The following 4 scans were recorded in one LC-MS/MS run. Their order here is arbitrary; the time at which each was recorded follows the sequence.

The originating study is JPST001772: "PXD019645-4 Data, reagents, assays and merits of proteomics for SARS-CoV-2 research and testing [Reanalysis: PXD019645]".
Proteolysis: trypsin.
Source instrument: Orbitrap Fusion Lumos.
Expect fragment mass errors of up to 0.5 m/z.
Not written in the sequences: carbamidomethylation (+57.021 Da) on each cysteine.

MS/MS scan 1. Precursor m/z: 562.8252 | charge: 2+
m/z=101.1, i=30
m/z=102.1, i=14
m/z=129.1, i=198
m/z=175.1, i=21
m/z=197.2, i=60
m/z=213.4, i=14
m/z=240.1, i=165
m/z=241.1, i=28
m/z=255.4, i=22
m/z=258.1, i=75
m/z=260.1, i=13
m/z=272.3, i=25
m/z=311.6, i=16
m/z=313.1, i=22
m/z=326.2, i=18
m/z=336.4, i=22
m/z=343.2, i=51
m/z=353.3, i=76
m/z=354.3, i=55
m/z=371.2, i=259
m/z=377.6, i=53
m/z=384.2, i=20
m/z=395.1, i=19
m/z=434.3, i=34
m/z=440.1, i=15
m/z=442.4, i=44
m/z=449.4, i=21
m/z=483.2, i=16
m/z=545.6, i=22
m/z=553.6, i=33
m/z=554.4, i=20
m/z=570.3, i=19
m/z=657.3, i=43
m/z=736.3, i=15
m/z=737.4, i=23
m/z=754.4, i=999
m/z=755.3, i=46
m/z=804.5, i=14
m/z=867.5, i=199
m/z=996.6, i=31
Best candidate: KEIPSQAVPR
Posterior probability: 0.99
Peaks accounted for: y7 at 754.4; y3 or b3 at 371.2; y8 at 867.5; b2-H2O at 240.1; b2 at 258.1; a3 at 343.2; y7 isotope at 755.3; y4 at 442.4; y6 at 657.3; y8++ at 434.3; y9 at 996.6; a1 at 101.1; y2 at 272.3; y1 at 175.1
RT: 4.5 min

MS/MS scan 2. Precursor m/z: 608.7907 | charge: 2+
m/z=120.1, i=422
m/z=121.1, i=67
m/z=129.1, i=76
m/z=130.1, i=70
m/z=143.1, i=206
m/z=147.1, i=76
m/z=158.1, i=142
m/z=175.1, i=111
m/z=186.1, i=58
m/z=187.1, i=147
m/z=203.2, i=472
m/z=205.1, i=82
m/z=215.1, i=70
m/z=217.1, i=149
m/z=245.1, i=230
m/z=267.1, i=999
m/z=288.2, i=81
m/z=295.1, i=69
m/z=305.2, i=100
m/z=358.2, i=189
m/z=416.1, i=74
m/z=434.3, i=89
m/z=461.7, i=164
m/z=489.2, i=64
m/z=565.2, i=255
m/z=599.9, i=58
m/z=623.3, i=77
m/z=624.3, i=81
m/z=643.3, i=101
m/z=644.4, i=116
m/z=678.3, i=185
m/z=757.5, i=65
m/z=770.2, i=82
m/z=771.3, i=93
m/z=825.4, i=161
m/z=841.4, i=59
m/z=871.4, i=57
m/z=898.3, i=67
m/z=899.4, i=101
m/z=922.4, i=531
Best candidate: M[+15.9949]FPFIMEGTK
Posterior probability: 0.99
Peaks accounted for: a2 at 267.1; y8 at 922.4; y5 at 565.2; y6 at 678.3; y8++ at 461.7; y7 at 825.4; y3 at 305.2; y4 at 434.3; a5 at 624.3; y3-NH3 at 288.2; y1-H2O at 129.1; y1 at 147.1; y4-H2O at 416.1; b2 at 295.1; parent-H2O++ at 599.9
RT: 12.9 min

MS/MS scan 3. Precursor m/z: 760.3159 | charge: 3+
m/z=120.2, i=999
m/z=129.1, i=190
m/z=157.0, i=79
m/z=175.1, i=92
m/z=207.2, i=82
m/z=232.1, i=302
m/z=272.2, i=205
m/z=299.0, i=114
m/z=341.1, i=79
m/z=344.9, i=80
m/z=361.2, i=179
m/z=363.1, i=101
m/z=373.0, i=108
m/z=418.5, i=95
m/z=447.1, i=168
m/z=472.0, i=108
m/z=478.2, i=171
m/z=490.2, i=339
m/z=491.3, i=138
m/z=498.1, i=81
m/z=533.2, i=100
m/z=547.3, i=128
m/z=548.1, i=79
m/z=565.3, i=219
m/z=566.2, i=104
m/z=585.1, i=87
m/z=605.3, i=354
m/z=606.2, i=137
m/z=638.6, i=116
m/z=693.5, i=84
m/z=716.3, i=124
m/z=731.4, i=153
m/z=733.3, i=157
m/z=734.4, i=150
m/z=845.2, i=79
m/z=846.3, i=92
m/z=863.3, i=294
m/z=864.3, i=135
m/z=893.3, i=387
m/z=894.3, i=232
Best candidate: KFAMSPSNFSSSDCQDEEGR
Posterior probability: 0.99
Peaks accounted for: imm(F) at 120.2; y7 at 893.3; y5 at 605.3; y4 at 490.2; y2 at 232.1; b8 at 863.3; y7 isotope at 894.3; b5 at 565.3; y3 at 361.2; b4 at 478.2; y7++ at 447.1; y6 at 733.3; b7-H2O at 731.4; y4 isotope at 491.3; y5 isotope at 606.2; b8 isotope at 864.3; b5-H2O at 547.3; y6-NH3 at 716.3; b5 isotope at 566.2; y1 at 175.1; b8-NH3 at 846.3; y1-H2O at 157.0
RT: 7.6 min

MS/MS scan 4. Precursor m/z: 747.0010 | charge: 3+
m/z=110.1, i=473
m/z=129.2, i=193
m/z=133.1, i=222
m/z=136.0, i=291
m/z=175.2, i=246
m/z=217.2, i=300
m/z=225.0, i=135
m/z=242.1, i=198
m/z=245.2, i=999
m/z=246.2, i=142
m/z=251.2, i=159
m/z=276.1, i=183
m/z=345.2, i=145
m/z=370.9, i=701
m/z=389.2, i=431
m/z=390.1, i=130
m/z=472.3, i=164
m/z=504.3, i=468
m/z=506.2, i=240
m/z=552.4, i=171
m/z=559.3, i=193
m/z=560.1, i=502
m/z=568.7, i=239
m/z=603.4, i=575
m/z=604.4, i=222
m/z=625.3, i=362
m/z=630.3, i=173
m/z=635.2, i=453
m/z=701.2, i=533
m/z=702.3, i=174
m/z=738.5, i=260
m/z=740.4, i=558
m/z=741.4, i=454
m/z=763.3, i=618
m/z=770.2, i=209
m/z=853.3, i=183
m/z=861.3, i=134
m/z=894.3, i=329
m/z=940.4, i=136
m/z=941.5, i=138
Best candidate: ERADSAACCDYSLHVDITR
Posterior probability: 0.99
Peaks accounted for: y6++ at 370.9; y5 at 603.4; y6 at 740.4; imm(H) at 110.1; y4 at 504.3; y3 at 389.2; imm(Y) at 136.0; y1 at 175.2; b10++ at 568.7; y5 isotope at 604.4; y12++ at 770.2; b5 at 559.3; y2 at 276.1; b6 at 630.3; y9++ at 552.4; b4 at 472.3; y8 at 940.4; b8 at 861.3; y3 isotope at 390.1
RT: 8.2 min